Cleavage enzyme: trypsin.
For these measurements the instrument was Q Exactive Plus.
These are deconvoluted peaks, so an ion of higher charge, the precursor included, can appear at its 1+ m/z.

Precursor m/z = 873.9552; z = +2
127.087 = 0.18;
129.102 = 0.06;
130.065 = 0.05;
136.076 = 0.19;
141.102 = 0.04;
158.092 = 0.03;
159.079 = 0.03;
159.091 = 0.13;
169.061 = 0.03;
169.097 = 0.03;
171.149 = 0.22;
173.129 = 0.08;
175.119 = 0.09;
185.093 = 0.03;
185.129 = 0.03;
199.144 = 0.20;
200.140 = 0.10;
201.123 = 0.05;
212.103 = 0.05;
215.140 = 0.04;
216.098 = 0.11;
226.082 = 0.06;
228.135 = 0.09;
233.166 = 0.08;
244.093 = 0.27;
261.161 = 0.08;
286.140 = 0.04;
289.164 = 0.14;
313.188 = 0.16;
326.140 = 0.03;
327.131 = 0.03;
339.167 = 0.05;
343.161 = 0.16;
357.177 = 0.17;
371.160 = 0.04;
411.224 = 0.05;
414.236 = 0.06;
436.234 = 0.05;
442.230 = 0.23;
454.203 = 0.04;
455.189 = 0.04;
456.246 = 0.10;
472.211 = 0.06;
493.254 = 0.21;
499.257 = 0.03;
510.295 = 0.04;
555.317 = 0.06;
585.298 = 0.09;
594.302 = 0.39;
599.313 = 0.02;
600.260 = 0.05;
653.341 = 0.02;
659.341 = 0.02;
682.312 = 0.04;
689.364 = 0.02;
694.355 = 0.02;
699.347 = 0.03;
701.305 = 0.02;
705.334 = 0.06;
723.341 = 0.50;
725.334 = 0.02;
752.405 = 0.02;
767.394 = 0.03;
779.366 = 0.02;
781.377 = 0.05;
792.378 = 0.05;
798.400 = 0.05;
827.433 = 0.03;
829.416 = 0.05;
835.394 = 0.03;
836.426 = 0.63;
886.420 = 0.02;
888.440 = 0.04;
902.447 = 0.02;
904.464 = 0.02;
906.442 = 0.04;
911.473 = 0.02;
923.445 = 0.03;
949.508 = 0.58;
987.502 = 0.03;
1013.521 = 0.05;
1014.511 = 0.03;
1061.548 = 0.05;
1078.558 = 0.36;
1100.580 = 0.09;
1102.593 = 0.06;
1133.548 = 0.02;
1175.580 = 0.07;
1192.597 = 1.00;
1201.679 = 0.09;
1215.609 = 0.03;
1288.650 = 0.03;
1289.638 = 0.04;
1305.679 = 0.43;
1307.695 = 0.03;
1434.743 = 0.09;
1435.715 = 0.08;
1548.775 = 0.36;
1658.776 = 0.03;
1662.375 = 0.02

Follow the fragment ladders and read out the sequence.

Precursor record: m/z 873.9552 | charge 2+ | neutral mass 1745.896 Da.

Here is the y series, read from the C-terminus and starting from water plus a proton (19.018):
y1 175.119: +156.101 = R
y(n) 289.164: +114.045 = tentatively N, or G + G
y(n) 436.234: +147.070 = F
y(n) 493.254: +57.020 = G
y(n) 594.302: +101.048 = T
y(n) 723.341: +129.039 = E
y(n) 836.426: +113.085 = L/I
y(n) 949.508: +113.082 = L/I
y(n) 1078.558: +129.050 = E
y(n) 1192.597: +114.039 = N
y(n) 1305.679: +113.082 = L/I
y(n) 1548.775: +243.096 = a gap (could be D + Q, or E + N, or G + W, in either order)
Step from the final y ion to the whole peptide (MH+): 198.13 = tentatively V + V

b series, N-terminal residue first, counted from a proton (1.007):
b2 199.144: +198.137 = tentatively V + V
b3 313.188: +114.044 = N
b4 442.230: +129.042 = E
b5 555.317: +113.087 = L/I
b7 798.400: +243.083 = a gap (could be D + Q, or E + N, or G + W, in either order)
b8 911.473: +113.073 = L/I

Combined: [198.137 Da]NELNELLETGF[114.045 Da]R. These steps give only the mass of each gap. I and L are not distinguished.

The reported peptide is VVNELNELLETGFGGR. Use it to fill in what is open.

198.137 = VV (calculated 198.137)
114.045 = GG (calculated 114.043)
Peptide mass: 1745.895 Da (calculated).

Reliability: 99%
Marked peaks: y1 175.12; y3 289.16; y4 436.23; y5 493.25; y6 594.30; y7 723.34; y8 836.43; y9 949.51; y10 1078.56; y11 1192.60; y12 1305.68; y12^2 653.34; y13 1434.74; y14 1548.78; b2 199.14; b3 313.19; b4 442.23; b5 555.32; b7 798.40; b8 911.47; y1-NH3 158.09; y7-H2O 705.33; y11-NH3 1175.58; y12-NH3 1288.65; b7-NH3 781.38; a2 171.15; a4 414.24; internal LN-CO 200.14; internal NE-CO 216.10; internal NE-H2O 226.08; internal LN 228.14; internal NE 244.09; internal NEL-H2O 339.17; internal VNE 343.16; internal NEL 357.18; internal VNEL 456.25